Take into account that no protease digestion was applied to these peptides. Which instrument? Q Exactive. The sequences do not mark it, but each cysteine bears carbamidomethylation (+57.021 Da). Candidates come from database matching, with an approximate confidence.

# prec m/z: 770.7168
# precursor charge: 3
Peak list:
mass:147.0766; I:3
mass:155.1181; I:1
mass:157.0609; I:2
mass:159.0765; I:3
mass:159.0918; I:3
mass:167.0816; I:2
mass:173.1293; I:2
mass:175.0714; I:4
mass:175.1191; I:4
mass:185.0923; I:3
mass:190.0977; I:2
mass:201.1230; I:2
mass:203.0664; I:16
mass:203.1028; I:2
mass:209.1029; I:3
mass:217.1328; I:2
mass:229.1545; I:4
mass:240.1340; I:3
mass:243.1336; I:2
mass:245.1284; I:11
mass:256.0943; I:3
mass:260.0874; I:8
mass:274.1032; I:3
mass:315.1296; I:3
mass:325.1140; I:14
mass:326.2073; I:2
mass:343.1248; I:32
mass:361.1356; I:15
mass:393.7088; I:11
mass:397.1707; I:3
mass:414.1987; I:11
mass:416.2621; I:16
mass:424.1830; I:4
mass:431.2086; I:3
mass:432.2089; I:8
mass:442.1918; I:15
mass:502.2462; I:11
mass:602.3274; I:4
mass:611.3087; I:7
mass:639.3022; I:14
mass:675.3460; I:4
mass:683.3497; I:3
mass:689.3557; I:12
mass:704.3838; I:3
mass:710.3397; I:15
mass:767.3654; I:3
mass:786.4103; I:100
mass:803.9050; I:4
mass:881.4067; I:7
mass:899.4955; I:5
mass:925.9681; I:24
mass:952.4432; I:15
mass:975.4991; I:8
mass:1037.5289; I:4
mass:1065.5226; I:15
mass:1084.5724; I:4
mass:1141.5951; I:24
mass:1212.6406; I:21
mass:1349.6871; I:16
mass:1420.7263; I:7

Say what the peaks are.
y1 175.12 | y3 416.26 | y5 602.33 | y6 689.36 | y7 786.41 | y7²⁺ 393.71 | y8 899.50 | y10 1084.57 | y11 1141.60 | y12 1212.64 | y13 1349.69 | y13²⁺ 675.35 | y14 1420.73 | y15²⁺ 803.91 | y17²⁺ 925.97 | y18²⁺ 975.50 | b2 203.07 | b3 260.09 | b4 361.14 | b4-H2O 343.12 | b5-H2O 442.19 | a2 175.07 | int(GT) 159.08 | int(PS-H2O) 167.08 | int(TV-CO) 173.13 | int(PS) 185.09 | int(TV) 201.12 | int(AH) 209.10 | int(PF-CO) 217.13 | int(PF) 245.13 | int(DGT-H2O) 256.09 | int(DGT) 274.10 | int(ADQ) 315.13 | int(PFW) 431.21 | int(PFWA) 502.25 | int(PFWAH) 639.30 | int(PFWAHA) 710.34 | imm. W 159.09

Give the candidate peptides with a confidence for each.
SDGTVPFWAHAGNAIPSADQIR
How sure: high
Other contenders: none

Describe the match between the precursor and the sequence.
The computed m/z is 770.7136; the error is therefore +4.2 ppm.

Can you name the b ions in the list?
b2, b3 and b4.